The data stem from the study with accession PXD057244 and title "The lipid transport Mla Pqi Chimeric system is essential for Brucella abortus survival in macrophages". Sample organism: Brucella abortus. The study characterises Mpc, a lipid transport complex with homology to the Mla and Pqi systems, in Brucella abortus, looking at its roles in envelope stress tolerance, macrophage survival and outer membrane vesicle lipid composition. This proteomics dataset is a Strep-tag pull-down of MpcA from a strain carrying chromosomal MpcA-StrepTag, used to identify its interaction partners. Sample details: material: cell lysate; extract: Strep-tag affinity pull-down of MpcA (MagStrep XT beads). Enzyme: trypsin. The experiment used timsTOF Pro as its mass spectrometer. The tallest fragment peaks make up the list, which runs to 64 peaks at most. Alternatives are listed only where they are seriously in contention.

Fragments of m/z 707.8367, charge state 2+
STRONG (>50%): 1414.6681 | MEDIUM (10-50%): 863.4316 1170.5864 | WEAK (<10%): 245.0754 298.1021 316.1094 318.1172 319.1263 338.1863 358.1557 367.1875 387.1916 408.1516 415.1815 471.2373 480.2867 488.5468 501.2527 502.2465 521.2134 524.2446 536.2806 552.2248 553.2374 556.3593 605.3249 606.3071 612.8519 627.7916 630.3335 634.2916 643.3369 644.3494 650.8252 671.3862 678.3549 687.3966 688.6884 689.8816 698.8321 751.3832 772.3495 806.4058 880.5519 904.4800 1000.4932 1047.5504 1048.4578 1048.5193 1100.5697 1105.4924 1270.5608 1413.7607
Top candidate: DEAVHGYYIGYK, 0.99
Modifications: none
Chemical formula: C66H91N15O20
Error: +1.7 ppm
Intensity explained: 70%
Bond coverage: 9 of 11
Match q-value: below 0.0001
Protein: Ribonucleoside-diphosphate reductase subunit beta (nrdF, Q577C9)
Protein positions: 201-212
Observed mass: 1413.659 Da
Marked peaks: 1414.6681 (prec) | 863.4316 (y7) | 1170.5864 (y10) | 1000.4932 (y8) | 245.0754 (b2) | 298.1021 (b3-18) | 643.3369 (y5) | 316.1094 (b3) | 1048.4578 (b9) | 415.1815 (b4) | 521.2134 (int HGYY) | 1105.4924 (b10) | 698.8321 (prec-18^2+) | 480.2867 (y4) | 806.4058 (y6)